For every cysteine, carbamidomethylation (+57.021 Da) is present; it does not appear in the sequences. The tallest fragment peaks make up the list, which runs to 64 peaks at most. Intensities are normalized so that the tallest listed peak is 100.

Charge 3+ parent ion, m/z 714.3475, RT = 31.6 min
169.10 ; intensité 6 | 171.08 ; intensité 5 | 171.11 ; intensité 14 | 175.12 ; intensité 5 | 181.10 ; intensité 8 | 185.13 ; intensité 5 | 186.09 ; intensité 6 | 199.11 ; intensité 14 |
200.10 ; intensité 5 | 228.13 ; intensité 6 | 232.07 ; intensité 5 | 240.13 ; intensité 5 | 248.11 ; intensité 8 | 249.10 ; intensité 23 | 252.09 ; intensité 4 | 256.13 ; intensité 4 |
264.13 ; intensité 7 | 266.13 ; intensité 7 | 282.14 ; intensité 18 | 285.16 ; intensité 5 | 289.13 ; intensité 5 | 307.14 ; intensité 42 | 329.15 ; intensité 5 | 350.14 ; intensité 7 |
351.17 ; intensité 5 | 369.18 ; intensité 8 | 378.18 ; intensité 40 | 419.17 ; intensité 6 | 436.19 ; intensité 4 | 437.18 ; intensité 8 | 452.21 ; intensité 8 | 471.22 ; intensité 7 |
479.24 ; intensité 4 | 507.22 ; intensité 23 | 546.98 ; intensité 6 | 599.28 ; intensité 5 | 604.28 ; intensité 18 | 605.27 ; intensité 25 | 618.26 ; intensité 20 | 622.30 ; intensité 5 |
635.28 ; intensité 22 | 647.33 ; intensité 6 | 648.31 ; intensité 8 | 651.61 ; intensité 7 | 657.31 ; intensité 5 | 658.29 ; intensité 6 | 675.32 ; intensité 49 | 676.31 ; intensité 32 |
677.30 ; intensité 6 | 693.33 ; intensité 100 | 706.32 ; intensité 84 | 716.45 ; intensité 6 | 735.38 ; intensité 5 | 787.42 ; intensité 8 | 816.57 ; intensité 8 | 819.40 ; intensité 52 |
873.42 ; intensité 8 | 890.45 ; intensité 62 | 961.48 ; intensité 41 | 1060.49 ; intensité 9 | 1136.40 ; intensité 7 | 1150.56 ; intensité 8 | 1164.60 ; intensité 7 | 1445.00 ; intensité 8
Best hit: QHTSPAAPTTSTAALAQEACK (99%)
Formula: C88H145N27O33S; Error: -0.6 ppm; Matched intensity: 78%; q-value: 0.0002; Neutral mass: 2140.021 Da
Ions assigned:
internal PA	169.10
internal PT-CO	171.11
internal PT-H2O	181.10
internal AL	185.13
internal PT	199.11
internal AQ	200.10
internal AC	232.07
internal PAA	240.13
b2-H2O	248.11
b2-NH3	249.10
internal SPA	256.13
b2	266.13
y2-H2O	289.13
y2	307.14
internal AQE	329.15
b3-NH3	350.14
y3	378.18
b4-H2O	436.19
b4-NH3	437.18
y4	507.22
b6-H2O	604.28
b6-NH3	605.27
y5-NH3	618.26
b6	622.30
y5	635.28
b7-H2O	675.32
b7-NH3	676.31
b7	693.33
y6	706.32
y7	819.40
b9-H2O	873.42
y8	890.45
y9	961.48

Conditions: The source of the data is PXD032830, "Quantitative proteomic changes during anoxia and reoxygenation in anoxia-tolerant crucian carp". Protease for the digest: trypsin. The instrument used was Q Exactive.